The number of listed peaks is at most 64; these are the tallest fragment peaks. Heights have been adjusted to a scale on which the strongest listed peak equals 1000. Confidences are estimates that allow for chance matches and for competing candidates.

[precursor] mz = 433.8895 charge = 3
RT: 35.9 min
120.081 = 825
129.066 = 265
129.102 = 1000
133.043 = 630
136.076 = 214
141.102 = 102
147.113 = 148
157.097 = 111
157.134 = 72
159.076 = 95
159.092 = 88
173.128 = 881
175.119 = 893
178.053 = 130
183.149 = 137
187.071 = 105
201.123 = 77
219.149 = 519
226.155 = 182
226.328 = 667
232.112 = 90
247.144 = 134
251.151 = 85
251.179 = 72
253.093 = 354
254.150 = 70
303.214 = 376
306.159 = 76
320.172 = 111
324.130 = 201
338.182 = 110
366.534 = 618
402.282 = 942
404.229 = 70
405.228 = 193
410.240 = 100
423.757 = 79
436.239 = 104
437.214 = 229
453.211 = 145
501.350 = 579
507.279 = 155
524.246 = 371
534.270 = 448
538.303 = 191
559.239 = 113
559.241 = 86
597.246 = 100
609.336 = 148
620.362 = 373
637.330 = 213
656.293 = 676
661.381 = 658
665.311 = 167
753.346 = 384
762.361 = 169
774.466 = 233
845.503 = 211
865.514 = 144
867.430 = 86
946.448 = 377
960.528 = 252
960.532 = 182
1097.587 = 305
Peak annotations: y(1) +R 175.119 | y(2) +M 306.159 | y(3) +V 405.228 | y(4) +E 534.270 | y(5) +M 665.311 | y(6) +P 762.361 | y(8) +PS 946.448 | b(2) +GA 129.066 | b(6) 538.303
Rank 1: GAPKPSPMEVMR (high)
Modified residues: none
Calculated monoisotopic mass: 1298.6475 Da
Error: -0.6 ppm
Share of listed intensity explained: 16%
Bond coverage: 8 of 11
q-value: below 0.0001
Precursor neutral mass: 1298.647 Da

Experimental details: Sample origin: Rattus norvegicus. The study asks how androgen deprivation by orchiectomy changes the visual cortex proteome of male Brown Norway rats. It also tests whether brain-targeted estradiol delivery from DHED prodrug eye drops reverses these changes. The discovery comparison is intact (naive) versus orchiectomized rats, n=5 each; a second set compares orchiectomized rats given DHED or vehicle eye drops for 21 days. Recorded for this sample: strain: Brown Norway; material: visual cortex. The proteins underwent trypsin digestion. MS used: Orbitrap Exploris 480.